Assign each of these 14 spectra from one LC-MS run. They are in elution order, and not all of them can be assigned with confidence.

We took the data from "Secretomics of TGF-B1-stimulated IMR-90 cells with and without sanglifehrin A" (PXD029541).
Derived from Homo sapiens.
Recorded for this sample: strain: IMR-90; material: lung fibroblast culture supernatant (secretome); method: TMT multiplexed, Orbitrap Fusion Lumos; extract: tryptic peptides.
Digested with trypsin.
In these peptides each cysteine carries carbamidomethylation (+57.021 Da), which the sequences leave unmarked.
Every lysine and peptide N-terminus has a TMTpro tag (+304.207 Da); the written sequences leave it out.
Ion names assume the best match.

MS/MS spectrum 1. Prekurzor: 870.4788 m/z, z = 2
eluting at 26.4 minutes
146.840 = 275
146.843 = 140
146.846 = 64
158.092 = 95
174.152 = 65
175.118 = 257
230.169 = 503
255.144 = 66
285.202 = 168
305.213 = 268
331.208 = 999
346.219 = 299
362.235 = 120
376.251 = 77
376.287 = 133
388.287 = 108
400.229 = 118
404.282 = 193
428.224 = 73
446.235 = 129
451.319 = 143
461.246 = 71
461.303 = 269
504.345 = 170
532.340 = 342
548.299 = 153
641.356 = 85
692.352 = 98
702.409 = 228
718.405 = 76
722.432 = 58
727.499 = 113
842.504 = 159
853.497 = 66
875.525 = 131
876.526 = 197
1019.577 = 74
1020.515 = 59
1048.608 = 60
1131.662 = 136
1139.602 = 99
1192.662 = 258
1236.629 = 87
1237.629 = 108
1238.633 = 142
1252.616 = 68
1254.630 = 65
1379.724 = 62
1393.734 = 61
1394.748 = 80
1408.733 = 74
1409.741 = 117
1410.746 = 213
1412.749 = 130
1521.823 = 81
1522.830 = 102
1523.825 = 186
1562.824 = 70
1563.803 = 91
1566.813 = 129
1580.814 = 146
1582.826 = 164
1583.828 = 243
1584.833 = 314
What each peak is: 175.118 -> y1 +R | 331.208 -> y3 +GV | 446.235 -> y4 +D | 1048.608 -> y7 +P[+15.9949]GK | 1192.662 -> y9 +GS | 362.235 -> b1 +G | 548.299 -> b3 +AD | 692.352 -> b5 +GS | 1409.741 -> b9 | 158.092 -> y1-NH3 | 428.224 -> y4-H2O | 718.405 -> P[+15.9949]GKD internal | 305.213 -> tag ion
Candidate: GADGSP[+15.9949]GKDGVR (leaning)
Measured neutral mass: 1738.943 Da

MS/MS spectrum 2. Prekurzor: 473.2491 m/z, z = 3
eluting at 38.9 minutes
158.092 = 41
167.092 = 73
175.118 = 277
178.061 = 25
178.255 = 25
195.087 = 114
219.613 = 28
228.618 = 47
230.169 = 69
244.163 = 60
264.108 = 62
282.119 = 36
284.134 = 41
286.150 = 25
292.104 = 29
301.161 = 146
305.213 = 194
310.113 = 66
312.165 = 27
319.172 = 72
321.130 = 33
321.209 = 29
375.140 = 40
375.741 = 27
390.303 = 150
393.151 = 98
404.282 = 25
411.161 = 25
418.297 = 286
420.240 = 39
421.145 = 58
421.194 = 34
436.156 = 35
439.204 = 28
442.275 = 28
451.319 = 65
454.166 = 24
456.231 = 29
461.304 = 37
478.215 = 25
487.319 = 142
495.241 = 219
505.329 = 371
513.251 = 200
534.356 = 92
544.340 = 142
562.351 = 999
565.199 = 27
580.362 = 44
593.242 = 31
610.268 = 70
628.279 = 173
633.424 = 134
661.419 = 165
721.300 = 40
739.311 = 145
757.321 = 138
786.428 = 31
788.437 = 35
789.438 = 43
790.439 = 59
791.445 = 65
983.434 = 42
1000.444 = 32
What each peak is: 175.118 -> y1 +R | 456.231 -> y3 +H[+15.9949]Q | 228.618 -> y3^2+ | 513.251 -> y4 +G | 628.279 -> y5 +D | 757.321 -> y6 +E | 1000.444 -> y9 +SGV | 418.297 -> b1 +L | 505.329 -> b2 +S | 562.351 -> b3 +G | 661.419 -> b4 +V | 158.092 -> y1-NH3 | 286.150 -> y2-NH3 | 439.204 -> y3-NH3 | 495.241 -> y4-H2O | 610.268 -> y5-H2O | 739.311 -> y6-H2O | 487.319 -> b2-H2O | 544.340 -> b3-H2O | 390.303 -> a1 | 534.356 -> a3 | 633.424 -> a4 | 282.119 -> H[+15.9949]Q internal | 454.166 -> DGH[+15.9949]Q internal | 305.213 -> tag ion
Candidate: LSGVEDGH[+15.9949]QR (leaning)
Measured neutral mass: 1416.725 Da

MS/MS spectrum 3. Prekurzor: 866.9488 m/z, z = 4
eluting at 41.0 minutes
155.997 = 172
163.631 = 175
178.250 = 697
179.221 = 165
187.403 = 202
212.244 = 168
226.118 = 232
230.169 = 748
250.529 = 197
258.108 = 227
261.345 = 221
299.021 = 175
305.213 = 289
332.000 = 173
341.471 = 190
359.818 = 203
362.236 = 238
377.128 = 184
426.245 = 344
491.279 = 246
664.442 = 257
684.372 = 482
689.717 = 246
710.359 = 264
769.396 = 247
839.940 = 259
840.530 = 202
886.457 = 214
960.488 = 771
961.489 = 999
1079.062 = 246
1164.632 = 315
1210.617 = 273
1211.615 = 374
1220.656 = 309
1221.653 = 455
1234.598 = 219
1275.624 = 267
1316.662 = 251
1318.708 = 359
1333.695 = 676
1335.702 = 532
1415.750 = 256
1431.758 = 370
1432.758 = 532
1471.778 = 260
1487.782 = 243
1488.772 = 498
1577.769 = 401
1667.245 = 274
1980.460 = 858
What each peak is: 664.442 -> y3 +GKR | 1220.656 -> y9 | 1333.695 -> y10 +P[+15.9949] | 1487.782 -> y12 +GP | 1415.750 -> y23^2+ | 362.236 -> b1 +G | 491.279 -> b2 +E | 684.372 -> b8^2+ | 769.396 -> b10^2+ +P[+15.9949]G | 1316.662 -> y10-NH3 | 1164.632 -> b6-NH3 | 1221.653 -> b7-NH3 | 839.940 -> b12-NH3^2+ | 1234.598 -> b21-H2O^2+ | 226.118 -> AGP internal | 258.108 -> P[+15.9949]GS internal | 305.213 -> tag ion
Candidate: GESGNKGEP[+15.9949]GSAGPQGPP[+15.9949]GPSGEEGKR (doubtful)
Measured neutral mass: 3463.766 Da

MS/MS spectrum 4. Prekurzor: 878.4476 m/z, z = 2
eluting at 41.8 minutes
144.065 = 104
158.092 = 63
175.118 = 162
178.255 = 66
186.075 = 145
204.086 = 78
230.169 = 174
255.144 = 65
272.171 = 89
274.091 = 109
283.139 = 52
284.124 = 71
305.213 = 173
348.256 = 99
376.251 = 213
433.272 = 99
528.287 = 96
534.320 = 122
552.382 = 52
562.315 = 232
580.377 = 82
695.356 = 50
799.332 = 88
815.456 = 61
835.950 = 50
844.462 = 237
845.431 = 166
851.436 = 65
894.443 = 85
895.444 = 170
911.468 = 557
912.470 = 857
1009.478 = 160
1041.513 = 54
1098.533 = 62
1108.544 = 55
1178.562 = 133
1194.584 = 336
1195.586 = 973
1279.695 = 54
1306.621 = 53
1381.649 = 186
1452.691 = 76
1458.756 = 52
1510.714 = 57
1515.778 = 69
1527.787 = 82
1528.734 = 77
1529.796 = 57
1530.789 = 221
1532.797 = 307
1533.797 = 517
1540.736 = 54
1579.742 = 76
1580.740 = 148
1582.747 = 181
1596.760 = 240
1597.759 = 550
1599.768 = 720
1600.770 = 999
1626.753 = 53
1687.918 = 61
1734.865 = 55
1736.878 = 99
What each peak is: 175.118 -> y1 +R | 528.287 -> y6 | 911.468 -> y10 | 1194.584 -> y13 +PGE | 376.251 -> b1 +A | 433.272 -> b2 +G | 562.315 -> b3 +E | 845.431 -> b6 +PGE | 158.092 -> y1-NH3 | 894.443 -> y10-NH3 | 348.256 -> a1 | 534.320 -> a3 | 305.213 -> tag ion
Candidate: AGEPGEPGQTGPAGAR (leaning)
Measured neutral mass: 1754.881 Da

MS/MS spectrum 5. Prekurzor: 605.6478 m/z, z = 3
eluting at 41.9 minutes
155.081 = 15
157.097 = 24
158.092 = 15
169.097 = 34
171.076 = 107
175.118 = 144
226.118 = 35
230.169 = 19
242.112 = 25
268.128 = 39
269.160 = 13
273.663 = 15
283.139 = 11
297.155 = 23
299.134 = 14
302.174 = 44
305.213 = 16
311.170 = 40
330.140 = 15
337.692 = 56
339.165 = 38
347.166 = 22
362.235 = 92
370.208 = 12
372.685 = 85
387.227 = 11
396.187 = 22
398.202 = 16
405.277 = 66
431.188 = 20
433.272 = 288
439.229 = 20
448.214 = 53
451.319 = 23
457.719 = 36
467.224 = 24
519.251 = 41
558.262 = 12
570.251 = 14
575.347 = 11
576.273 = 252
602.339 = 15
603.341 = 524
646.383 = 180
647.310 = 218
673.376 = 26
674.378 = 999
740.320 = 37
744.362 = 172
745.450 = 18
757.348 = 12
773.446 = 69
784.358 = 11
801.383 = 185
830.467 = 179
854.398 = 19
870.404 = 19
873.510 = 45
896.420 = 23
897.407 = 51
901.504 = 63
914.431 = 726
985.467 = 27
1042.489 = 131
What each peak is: 175.118 -> y1 +R | 347.166 -> y3 +GD | 448.214 -> y4 +T | 519.251 -> y5 +A | 576.273 -> y6 +G | 647.310 -> y7 +A | 744.362 -> y8 +P | 372.685 -> y8^2+ | 801.383 -> y9 +G | 914.431 -> y10 +P[+15.9949] | 457.719 -> y10^2+ | 985.467 -> y11 +A | 1042.489 -> y12 +G | 362.235 -> b1 +G | 433.272 -> b2 +A | 603.341 -> b4 +P[+15.9949]G | 674.378 -> b5 +A | 773.446 -> b6 +V | 830.467 -> b7 +G | 901.504 -> b8 +A | 158.092 -> y1-NH3 | 330.140 -> y3-NH3 | 431.188 -> y4-NH3 | 558.262 -> y6-H2O | 784.358 -> y9-NH3 | 896.420 -> y10-H2O | 897.407 -> y10-NH3 | 405.277 -> a2 | 575.347 -> a4 | 646.383 -> a5 | 745.450 -> a6 | 873.510 -> a8 | 155.081 -> GP internal | 157.097 -> VG internal | 169.097 -> PA internal | 171.076 -> P[+15.9949]G internal | 226.118 -> GPA internal | 242.112 -> AP[+15.9949]G internal | 268.128 -> P[+15.9949]GP internal | 283.139 -> GPAG internal | 297.155 -> PAGA internal | 299.134 -> GAP[+15.9949]G internal | 339.165 -> AP[+15.9949]GP internal | 396.187 -> P[+15.9949]GPAG internal | 398.202 -> P[+15.9949]GAVG internal | 467.224 -> P[+15.9949]GPAGA internal | 305.213 -> tag ion
Candidate: GAP[+15.9949]GAVGAP[+15.9949]GPAGATGDR (leaning)
Measured neutral mass: 1813.922 Da

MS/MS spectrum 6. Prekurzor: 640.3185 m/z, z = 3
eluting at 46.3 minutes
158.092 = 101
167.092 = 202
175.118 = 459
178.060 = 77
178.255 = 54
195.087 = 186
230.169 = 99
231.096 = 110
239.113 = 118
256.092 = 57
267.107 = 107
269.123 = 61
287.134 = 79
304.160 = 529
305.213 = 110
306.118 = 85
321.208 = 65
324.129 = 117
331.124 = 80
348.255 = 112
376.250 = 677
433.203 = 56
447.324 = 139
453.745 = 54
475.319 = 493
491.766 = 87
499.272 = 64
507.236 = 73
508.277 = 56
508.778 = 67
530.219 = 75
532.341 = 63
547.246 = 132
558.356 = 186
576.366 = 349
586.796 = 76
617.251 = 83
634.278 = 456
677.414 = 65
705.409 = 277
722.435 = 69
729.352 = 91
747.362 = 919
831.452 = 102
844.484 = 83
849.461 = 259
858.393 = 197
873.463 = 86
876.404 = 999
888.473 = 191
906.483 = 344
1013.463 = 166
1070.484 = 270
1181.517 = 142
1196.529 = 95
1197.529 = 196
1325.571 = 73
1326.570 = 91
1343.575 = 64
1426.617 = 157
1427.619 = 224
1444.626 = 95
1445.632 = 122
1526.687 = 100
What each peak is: -
Candidate: not identified
Measured neutral mass: 1917.934 Da

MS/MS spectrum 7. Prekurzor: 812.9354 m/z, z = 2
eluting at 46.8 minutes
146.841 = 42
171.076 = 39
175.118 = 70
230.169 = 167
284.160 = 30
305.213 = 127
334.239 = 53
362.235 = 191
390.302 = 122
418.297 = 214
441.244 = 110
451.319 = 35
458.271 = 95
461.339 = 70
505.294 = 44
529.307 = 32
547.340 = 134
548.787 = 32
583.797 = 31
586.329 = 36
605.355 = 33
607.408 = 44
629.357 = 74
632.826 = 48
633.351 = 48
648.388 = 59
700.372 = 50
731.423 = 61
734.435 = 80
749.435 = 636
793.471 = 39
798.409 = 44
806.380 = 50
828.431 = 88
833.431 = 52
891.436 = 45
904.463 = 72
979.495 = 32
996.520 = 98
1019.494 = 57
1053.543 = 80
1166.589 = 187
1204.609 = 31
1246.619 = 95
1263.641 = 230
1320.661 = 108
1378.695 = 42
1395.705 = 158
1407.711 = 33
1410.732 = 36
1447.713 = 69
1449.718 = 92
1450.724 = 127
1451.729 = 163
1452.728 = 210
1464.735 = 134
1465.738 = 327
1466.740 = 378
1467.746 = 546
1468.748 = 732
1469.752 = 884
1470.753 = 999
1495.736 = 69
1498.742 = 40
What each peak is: 175.118 -> y1 +R | 458.271 -> y4 +P[+15.9949]GL | 529.307 -> y5 +A | 586.329 -> y6 +G | 700.372 -> y7 +N | 828.431 -> y9 +GA | 996.520 -> y11 +PA | 1053.543 -> y12 +G | 1166.589 -> y13 +P[+15.9949] | 583.797 -> y13^2+ | 1263.641 -> y14 +P | 362.235 -> b1 +G | 629.357 -> b4 +PP[+15.9949]G | 441.244 -> y4-NH3 | 979.495 -> y11-NH3 | 1246.619 -> y14-NH3 | 334.239 -> a1 | 305.213 -> tag ion
Candidate: GPP[+15.9949]GPAGANGAP[+15.9949]GLR (leaning)
Measured neutral mass: 1623.856 Da

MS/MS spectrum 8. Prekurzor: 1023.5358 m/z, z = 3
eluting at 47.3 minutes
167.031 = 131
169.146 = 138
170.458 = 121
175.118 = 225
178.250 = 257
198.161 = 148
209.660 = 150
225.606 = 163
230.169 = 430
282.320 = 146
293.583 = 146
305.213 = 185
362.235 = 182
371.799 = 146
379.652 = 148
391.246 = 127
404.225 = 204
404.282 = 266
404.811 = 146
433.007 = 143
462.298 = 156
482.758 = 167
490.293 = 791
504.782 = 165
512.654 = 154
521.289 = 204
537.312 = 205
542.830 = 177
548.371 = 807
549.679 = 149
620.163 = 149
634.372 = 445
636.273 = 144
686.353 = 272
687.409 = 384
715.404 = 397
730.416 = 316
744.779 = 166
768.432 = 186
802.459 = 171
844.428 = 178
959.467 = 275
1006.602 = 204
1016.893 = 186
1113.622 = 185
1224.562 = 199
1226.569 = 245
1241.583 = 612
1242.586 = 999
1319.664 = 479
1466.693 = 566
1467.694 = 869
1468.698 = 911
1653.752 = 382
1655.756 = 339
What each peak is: 175.118 -> y1 +R | 404.225 -> y4 +TGA | 686.353 -> y7 +PGQ | 844.428 -> y9 +GT | 1241.583 -> y13 | 1466.693 -> y16 +PGA | 362.235 -> b1 +G | 490.293 -> b2 +Q | 715.404 -> b5 +PGA | 1224.562 -> y13-NH3 | 462.298 -> a2 | 687.409 -> a5 | 305.213 -> tag ion | 1467.694 -> y16 isotope | 1468.698 -> y16 2nd isotope
Candidate: GQPGAP[+15.9949]GVKGEPGAPGENGTPGQTGAR (doubtful)
Measured neutral mass: 3067.586 Da

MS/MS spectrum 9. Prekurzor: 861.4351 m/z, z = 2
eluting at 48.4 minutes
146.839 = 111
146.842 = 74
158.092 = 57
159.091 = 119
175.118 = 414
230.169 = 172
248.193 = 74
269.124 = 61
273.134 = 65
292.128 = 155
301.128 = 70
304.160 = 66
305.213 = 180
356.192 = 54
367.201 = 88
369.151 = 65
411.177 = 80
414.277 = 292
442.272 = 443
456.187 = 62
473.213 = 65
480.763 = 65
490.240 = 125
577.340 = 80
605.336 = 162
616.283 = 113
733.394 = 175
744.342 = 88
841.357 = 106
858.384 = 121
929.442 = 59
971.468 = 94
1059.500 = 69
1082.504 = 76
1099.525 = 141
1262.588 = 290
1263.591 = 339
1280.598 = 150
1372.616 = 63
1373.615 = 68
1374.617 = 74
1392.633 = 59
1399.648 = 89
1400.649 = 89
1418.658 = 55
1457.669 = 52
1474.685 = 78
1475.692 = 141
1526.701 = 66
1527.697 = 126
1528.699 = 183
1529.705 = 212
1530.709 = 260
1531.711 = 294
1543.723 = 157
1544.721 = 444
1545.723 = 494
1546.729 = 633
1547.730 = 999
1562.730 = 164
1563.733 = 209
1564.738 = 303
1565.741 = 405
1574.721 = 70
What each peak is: -
Candidate: unidentified
Measured neutral mass: 1720.856 Da

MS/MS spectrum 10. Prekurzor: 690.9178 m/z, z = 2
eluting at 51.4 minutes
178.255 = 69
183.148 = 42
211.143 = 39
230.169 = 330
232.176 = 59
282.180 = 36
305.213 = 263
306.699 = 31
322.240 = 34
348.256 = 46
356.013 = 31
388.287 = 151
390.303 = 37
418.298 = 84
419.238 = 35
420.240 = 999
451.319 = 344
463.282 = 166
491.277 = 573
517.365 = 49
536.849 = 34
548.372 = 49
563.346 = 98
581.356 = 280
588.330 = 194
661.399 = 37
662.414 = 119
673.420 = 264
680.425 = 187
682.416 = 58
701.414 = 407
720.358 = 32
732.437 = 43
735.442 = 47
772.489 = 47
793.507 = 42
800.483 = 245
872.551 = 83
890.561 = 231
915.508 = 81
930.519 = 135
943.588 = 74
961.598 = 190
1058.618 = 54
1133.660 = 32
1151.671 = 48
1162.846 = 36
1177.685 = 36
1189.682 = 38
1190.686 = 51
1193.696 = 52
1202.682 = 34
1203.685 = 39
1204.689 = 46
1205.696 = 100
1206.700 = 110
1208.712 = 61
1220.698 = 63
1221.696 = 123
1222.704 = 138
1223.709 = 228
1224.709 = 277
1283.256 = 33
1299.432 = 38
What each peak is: -
Candidate: no reliable match
Measured neutral mass: 1379.821 Da

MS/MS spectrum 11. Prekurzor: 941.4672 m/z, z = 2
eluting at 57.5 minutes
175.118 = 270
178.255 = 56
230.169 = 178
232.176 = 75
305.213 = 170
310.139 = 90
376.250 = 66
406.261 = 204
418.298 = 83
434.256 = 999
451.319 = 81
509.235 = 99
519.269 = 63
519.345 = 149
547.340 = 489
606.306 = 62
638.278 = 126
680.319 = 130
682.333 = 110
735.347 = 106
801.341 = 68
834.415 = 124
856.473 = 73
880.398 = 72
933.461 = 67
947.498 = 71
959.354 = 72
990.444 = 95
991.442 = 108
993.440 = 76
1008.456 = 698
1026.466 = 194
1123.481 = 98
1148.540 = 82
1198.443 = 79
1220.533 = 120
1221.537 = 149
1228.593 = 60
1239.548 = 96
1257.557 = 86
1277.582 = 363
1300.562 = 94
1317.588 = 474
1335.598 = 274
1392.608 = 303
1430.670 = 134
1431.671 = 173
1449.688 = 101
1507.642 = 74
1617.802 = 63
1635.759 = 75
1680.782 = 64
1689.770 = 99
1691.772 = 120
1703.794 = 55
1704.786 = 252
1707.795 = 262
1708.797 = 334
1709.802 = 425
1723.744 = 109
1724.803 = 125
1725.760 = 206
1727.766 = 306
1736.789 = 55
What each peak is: -
Candidate: not identified
Measured neutral mass: 1880.920 Da

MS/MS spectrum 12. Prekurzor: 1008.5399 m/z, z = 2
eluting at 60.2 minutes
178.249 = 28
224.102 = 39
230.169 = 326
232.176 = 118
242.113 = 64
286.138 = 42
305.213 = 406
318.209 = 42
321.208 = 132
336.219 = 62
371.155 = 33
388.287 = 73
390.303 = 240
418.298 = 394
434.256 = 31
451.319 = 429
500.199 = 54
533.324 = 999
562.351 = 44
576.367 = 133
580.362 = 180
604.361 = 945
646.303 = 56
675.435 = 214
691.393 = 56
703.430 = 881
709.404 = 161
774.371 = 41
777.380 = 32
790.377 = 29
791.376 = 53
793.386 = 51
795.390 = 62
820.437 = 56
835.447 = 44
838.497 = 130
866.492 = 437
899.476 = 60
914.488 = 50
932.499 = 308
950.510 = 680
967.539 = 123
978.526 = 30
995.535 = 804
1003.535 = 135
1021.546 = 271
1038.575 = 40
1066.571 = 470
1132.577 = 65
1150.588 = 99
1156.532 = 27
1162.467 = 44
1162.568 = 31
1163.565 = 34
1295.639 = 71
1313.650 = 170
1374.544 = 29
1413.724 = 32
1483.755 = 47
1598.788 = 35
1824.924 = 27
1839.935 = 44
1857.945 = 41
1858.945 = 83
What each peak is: 451.319 -> y1 +K | 580.362 -> y2 +E | 709.404 -> y3 +E | 950.510 -> y5 +P[+15.9949]Q | 1021.546 -> y6 +A | 1150.588 -> y7 +E | 1313.650 -> y8 +Y | 1483.755 -> y10 +AV | 1598.788 -> y11 +D | 418.298 -> b1 +I | 533.324 -> b2 +D | 604.361 -> b3 +A | 703.430 -> b4 +V | 866.492 -> b5 +Y | 995.535 -> b6 +E | 1066.571 -> b7 +A | 562.351 -> y2-H2O | 691.393 -> y3-H2O | 820.437 -> y4-NH3 | 932.499 -> y5-H2O | 1003.535 -> y6-H2O | 1132.577 -> y7-H2O | 1295.639 -> y8-H2O | 791.376 -> y11-NH3^2+ | 390.303 -> a1 | 576.367 -> a3 | 675.435 -> a4 | 838.497 -> a5 | 967.539 -> a6 | 1038.575 -> a7 | 242.113 -> P[+15.9949]Q internal | 286.138 -> DAV internal | 371.155 -> P[+15.9949]QE internal | 500.199 -> P[+15.9949]QEE internal | 305.213 -> tag ion
Candidate: IDAVYEAP[+15.9949]QEEK (leaning)
Measured neutral mass: 2015.065 Da

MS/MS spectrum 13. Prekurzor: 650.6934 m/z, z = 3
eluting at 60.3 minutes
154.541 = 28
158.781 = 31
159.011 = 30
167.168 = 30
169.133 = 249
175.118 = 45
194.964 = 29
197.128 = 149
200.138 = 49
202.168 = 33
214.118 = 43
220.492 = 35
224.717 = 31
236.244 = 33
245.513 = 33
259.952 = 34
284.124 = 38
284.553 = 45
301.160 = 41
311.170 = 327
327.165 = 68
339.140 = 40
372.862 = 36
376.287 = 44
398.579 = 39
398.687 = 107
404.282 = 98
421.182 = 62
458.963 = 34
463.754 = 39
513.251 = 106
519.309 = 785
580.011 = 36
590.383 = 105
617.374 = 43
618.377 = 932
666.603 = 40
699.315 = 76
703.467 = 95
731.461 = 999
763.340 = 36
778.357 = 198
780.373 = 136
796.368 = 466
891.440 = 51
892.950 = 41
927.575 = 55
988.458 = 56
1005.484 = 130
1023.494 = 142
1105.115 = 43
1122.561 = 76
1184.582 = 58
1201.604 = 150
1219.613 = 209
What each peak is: 175.118 -> y1 +R | 513.251 -> y4 +H[+15.9949]GQ | 699.315 -> y6 +GE | 796.368 -> y7 +P | 398.687 -> y7^2+ | 1023.494 -> y9 +NL | 1122.561 -> y10 +V | 1219.613 -> y11 +P | 404.282 -> b1 +V | 519.309 -> b2 +D | 618.377 -> b3 +V | 731.461 -> b4 +I | 927.575 -> b6 +PV | 778.357 -> y7-H2O | 891.440 -> y8-H2O | 1005.484 -> y9-H2O | 1201.604 -> y11-H2O | 376.287 -> a1 | 590.383 -> a3 | 703.467 -> a4 | 169.133 -> PV-CO internal | 197.128 -> PV internal | 214.118 -> VN internal | 284.124 -> PGE internal | 311.170 -> PVN internal | 339.140 -> H[+15.9949]GQ internal
Candidate: VDVIPVNLPGEH[+15.9949]GQR (leaning)
Measured neutral mass: 1949.058 Da

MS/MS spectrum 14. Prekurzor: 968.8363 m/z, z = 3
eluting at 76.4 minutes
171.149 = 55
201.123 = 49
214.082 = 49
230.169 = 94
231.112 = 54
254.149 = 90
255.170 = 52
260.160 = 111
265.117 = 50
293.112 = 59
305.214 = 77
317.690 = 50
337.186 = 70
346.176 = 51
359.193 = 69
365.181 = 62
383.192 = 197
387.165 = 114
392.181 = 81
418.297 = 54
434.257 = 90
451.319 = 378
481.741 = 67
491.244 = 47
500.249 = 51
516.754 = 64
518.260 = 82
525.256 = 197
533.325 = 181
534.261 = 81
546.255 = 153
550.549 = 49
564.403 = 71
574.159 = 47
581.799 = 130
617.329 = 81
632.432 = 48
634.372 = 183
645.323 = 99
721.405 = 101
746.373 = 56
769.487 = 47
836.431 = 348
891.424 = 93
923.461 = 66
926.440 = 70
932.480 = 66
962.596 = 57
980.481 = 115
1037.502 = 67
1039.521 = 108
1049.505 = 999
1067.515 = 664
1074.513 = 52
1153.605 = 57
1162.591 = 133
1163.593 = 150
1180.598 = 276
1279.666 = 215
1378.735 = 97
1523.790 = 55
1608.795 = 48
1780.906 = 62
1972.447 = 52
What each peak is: 260.160 -> y2 +IQ | 434.257 -> b1 +E | 533.325 -> b2 +V | 634.372 -> b3 +T | 721.405 -> b4 +S | 836.431 -> b5 +D | 923.461 -> b6 +S | 980.481 -> b7 +G | 1067.515 -> b8 +S | 1180.598 -> b9 +I | 1279.666 -> b10 +V | 1378.735 -> b11 +V | 1049.505 -> b8-H2O | 1162.591 -> b9-H2O | 1039.521 -> a8 | 201.123 -> VT internal | 254.149 -> PGV internal | 265.117 -> YT internal | 293.112 -> EY internal | 359.193 -> SGLT internal | 383.192 -> PGVE internal | 392.181 -> VEY internal | 546.255 -> PGVEY internal | 645.323 -> PGVEYV internal | 305.214 -> tag ion | 1163.593 -> b9-H2O isotope
Candidate: EVTSDSGSIVVSGLTPGVEYVYTIQ (confident)
Monoisotopic mass: 2903.4976 Da
From protein: Fibronectin (FN1, P02751)
Measured neutral mass: 2903.487 Da
Order not fixed by the main ion series: S12-T23, I24-Q25